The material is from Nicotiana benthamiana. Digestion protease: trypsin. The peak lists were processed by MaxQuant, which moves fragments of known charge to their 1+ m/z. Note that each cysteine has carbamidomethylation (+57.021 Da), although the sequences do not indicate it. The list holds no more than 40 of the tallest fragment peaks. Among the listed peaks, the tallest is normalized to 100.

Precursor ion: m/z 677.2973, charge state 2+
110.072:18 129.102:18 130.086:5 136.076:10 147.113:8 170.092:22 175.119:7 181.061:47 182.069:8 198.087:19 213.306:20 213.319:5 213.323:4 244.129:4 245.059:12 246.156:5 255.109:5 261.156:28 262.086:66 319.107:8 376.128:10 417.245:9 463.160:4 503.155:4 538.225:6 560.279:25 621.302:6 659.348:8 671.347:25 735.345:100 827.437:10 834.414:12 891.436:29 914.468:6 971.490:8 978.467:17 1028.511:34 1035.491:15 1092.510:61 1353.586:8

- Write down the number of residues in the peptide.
  15 residues long.

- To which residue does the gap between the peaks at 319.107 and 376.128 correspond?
  The two peaks differ by 57.021; this matches glycine (G), residue mass 57.021.

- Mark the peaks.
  {"y1 +K": 147.113, "y2 +N": 261.156, "y4 +GV": 417.245, "y6 +GM[Oxidation]": 621.302, "y8 +GG": 735.345, "y9 +V": 834.414, "y10 +G": 891.436, "y11 +S": 978.467, "y12 +G": 1035.491, "y13 +G": 1092.510, "b2 +NM[Oxidation]": 262.086, "b3 +G": 319.107, "b4 +G": 376.128, "b5 +S": 463.160, "y1-H2O": 129.102, "y1-NH3": 130.086, "y2-NH3": 244.129, "y8-CH4SO": 671.347, "y10-CH4SO": 827.437, "y11-CH4SO": 914.468, "y12-CH4SO": 971.490, "y13-CH4SO": 1028.511, "b2-CH4SO": 198.087, "b2-NH3": 245.059, "b3-CH4SO": 255.109, "b6-NH3": 503.155, "precursor": 1353.586}

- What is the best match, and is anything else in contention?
  NM[Oxidation]GGSGVGGGM[Oxidation]GVNK (very high)

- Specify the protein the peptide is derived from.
  Uncharacterized transmembrane protein DDB_G0289901 (LOC104210960, A0A1U7UVL1, Nicotiana sylvestris), residues 202 to 216.

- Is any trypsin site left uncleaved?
  None present.

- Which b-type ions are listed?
  b2, b3, b4 and b5.

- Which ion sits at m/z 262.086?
  For m/z 262.086, the assignment is b2: the first 2 residues (NM), charge 1+.